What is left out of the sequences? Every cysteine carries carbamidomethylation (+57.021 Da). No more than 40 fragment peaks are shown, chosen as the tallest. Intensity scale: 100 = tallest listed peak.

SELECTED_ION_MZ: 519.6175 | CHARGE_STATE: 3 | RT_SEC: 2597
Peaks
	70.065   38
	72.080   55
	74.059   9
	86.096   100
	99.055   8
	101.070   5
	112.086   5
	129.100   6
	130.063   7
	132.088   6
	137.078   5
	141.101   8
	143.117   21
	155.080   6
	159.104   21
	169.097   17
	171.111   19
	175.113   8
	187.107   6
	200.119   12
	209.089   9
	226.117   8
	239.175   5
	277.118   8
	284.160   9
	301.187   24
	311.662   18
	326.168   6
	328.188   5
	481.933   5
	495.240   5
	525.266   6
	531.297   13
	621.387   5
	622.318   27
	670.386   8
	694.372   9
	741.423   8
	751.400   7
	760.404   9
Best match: AVLPDPASLAPGYTGK (confidence 0.90)
Calculated monoisotopic mass: 1555.8246 Da | Matched intensity: 63% | Cleavages seen: 5 of 15 | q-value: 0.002 | Neutral mass: 1555.831 Da
Peak identities:
y1 2+	74.06
y5	525.27
y6	622.32
y6 2+	311.66
b2	171.11
b8	751.40
y2-NH3	187.11
y4-NH3 2+	226.12
a2	143.12
int(PA-CO)	141.10
int(PG)	155.08
int(PA)	169.10
int(LPD)	326.17
imm. P	70.07
imm. V	72.08
imm. L/I	86.10

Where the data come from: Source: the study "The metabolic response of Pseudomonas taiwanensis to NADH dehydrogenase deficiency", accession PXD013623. The sample material stems from Pseudomonas taiwanensis. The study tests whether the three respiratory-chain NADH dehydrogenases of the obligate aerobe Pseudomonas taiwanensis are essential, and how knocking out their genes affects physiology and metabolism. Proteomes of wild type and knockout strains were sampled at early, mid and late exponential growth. Cells sampled at OD600 0.5, 2.5 and after glucose depletion; proteins extracted from biomass and prepared for shotgun proteomics by a published protocol; LC-MS on an Agilent 6550 iFunnel Q-TOF. Sample details: strain: VLB120; material: cells. The protease used was trypsin. Mass spectrometer: 6550 iFunnel Q-TOF LC/MS.